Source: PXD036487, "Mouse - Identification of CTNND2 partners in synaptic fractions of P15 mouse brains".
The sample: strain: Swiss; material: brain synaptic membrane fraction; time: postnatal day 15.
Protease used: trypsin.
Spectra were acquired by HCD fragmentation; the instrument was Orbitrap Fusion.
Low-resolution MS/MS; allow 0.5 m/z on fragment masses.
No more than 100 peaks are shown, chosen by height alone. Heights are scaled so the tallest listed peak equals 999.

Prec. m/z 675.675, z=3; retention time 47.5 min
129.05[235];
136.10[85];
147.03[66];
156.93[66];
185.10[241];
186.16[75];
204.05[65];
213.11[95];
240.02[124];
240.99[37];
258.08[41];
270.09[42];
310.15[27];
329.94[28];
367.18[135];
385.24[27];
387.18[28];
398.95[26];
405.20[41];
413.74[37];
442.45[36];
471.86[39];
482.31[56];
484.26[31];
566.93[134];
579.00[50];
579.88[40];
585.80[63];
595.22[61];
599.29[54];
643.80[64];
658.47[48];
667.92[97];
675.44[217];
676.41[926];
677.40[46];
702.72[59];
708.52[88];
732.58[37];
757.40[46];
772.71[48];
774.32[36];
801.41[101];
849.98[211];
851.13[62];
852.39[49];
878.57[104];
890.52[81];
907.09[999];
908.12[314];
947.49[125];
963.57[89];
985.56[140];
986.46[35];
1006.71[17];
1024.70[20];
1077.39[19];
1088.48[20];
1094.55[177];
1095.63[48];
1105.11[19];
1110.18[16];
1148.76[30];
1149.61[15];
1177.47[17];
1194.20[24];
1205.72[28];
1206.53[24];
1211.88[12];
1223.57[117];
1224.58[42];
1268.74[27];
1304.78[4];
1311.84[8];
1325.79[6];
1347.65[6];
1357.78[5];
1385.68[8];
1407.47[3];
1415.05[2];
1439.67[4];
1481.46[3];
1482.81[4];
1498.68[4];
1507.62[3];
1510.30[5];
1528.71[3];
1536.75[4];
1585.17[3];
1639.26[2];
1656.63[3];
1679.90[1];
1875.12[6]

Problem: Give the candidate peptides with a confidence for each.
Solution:
1. VLGGPGEEEGIRQPWASSR, 0.99

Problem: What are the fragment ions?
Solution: 185.10 a2, 213.11 b2, 270.09 b3, 566.93 y15^3, 643.80 y11^2, 708.52 y12^2, 801.41 y14^2, 849.98 y15^2, 878.57 y16^2, 907.09 y17^2, 963.57 y18^2, 1268.74 y11-H2O

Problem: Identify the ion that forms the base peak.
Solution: m/z 907.09, ion y17^2, the last 17 residues (GGPGEEEGIRQPWASSR), charge 2+.

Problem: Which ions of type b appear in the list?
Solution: b2 and b3.